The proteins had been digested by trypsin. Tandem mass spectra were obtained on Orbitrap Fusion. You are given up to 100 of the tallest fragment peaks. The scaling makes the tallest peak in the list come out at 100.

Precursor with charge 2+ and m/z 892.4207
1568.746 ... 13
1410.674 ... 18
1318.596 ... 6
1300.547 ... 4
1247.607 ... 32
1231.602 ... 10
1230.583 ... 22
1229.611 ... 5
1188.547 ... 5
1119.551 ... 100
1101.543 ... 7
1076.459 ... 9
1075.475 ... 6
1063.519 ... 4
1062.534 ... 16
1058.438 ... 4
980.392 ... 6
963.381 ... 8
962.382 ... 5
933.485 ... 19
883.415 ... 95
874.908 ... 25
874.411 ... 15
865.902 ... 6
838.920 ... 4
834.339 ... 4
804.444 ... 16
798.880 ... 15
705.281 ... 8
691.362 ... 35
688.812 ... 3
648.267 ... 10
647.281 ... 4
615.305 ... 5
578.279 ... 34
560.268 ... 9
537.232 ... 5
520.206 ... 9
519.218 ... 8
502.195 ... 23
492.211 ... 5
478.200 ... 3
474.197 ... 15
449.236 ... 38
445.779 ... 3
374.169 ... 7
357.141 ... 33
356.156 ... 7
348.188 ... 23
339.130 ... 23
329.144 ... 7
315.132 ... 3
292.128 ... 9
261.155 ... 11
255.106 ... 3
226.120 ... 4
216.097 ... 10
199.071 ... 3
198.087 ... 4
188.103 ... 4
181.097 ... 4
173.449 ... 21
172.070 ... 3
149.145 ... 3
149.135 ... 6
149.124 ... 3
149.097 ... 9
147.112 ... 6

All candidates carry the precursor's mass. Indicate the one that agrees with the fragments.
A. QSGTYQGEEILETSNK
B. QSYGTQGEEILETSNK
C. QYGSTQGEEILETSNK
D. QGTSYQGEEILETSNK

A. Match counts for b and y ions: 17 for A, 15 for B, 14 for C and 15 for D.

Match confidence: almost certain, 99%
Peak annotations: 147.112 -> y1; 188.103 -> a2; 198.087 -> b2-H2O; 199.071 -> b2-NH3; 216.097 -> b2; 255.106 -> b3-H2O; 261.155 -> y2; 292.128 -> internal YQ; 315.132 -> internal QGE; 348.188 -> y3; 356.156 -> b4-H2O; 357.141 -> b4-NH3; 374.169 -> b4; 449.236 -> y4; 519.218 -> b5-H2O; 520.206 -> b5-NH3; 537.232 -> b5; 560.268 -> y5-H2O; 578.279 -> y5; 615.305 -> y11-H2O 2+; 647.281 -> b6-H2O; 648.267 -> b6-NH3; 691.362 -> y6; 705.281 -> b7-NH3; 804.444 -> y7; 834.339 -> b8-NH3; 883.415 -> p-H2O 2+; 933.485 -> y8; 962.382 -> b9-H2O; 963.381 -> b9-NH3; 980.392 -> b9; 1062.534 -> y9; 1075.475 -> b10-H2O; 1076.459 -> b10-NH3; 1101.543 -> y10-H2O; 1119.551 -> y10; 1188.547 -> b11-H2O; 1229.611 -> y11-H2O; 1230.583 -> y11-NH3; 1247.607 -> y11; 1318.596 -> b12-NH3; 1410.674 -> y12; 1568.746 -> y14